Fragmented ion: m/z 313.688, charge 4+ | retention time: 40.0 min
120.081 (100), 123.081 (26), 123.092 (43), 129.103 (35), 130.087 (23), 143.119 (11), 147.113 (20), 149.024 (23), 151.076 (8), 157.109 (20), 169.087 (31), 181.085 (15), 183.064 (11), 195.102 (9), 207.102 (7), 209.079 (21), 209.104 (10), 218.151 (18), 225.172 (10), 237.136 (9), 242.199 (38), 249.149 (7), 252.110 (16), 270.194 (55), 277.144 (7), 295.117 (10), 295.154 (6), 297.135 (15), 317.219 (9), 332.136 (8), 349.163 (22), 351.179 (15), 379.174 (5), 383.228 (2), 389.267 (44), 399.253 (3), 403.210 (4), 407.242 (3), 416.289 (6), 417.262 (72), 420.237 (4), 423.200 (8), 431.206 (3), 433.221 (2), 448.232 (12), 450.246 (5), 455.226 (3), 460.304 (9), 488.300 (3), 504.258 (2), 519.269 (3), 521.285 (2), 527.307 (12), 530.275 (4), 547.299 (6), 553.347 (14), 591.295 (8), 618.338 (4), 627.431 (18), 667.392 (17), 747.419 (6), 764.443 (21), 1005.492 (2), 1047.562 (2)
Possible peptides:
1. RIFAPNHVVAK [near certain]
PTMs: none
Stretches of unproven order: R1-I2
Fragment assignments: 120.081 [immonium F], 417.262 [b3], 270.194 [b2], 389.267 [a3], 242.199 [a2], 129.103 [y1-H2O], 130.087 [y1-NH3], 349.163 [internal PNH], 764.443 [y7], 147.113 [y1], 218.151 [y2], 667.392 [y6], 252.110 [internal NH], 351.179 [internal NHV], 553.347 [y5], 448.232 [internal PNHV], 317.219 [y3], 460.304 [a4], 237.136 [internal HV], 547.299 [internal PNHVV], 416.289 [y4], 747.419 [y7-NH3], 450.246 [internal NHVV], 618.338 [internal PNHVVA], 488.300 [b4], 399.253 [b3-H2O], 407.242 [internal HVVA]

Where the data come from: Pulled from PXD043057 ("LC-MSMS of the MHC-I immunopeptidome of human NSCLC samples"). The sample was taken from Homo sapiens. The sample: material: lung tumor tissue; clinical group: non-small cell lung carcinoma; extract: MHC class I immunoprecipitation (W6/32), eluted peptides. Undigested sample; no protease applied. Data were collected on orbitrap.